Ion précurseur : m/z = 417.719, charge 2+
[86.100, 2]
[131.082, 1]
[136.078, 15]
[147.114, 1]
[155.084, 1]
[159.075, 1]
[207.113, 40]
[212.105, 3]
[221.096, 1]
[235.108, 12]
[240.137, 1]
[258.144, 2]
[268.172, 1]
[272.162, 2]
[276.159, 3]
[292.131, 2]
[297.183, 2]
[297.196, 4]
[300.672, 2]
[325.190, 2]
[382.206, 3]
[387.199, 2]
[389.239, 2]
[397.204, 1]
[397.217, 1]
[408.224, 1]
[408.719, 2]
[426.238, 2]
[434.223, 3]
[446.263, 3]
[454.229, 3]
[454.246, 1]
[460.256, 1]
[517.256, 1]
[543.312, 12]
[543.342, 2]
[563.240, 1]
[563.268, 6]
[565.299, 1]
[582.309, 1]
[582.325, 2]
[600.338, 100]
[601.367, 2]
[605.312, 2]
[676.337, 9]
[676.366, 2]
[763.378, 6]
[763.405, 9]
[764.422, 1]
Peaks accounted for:
136.078,imm Y
147.114,y1
155.084,internal GP
207.113,a2
212.105,internal GPG
235.108,b2
258.144,y2-H2O
272.162,y5++
276.159,y2
292.131,b3
300.672,y6++
325.190,internal GPGL
382.206,y7++
389.239,y3
408.719,parent-H2O++
446.263,y4
543.312,y5
582.325,y6-H2O
600.338,y6
763.405,y7
Interpretation: AYGPGLEK 99%
Bond coverage: 7 of 7
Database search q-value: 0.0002
Protein match: Filamin-B (FLNB, O75369)
Location: 650-657
Order not fixed by the main ion series: none

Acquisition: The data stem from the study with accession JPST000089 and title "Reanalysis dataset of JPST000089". The biological material was derived from Homo sapiens. Sample conditions: strain: TIG-120; material: dermal fibroblast cells. The peptides come from proteins digested with trypsin. Tandem mass spectra were obtained on TripleTOF 5600.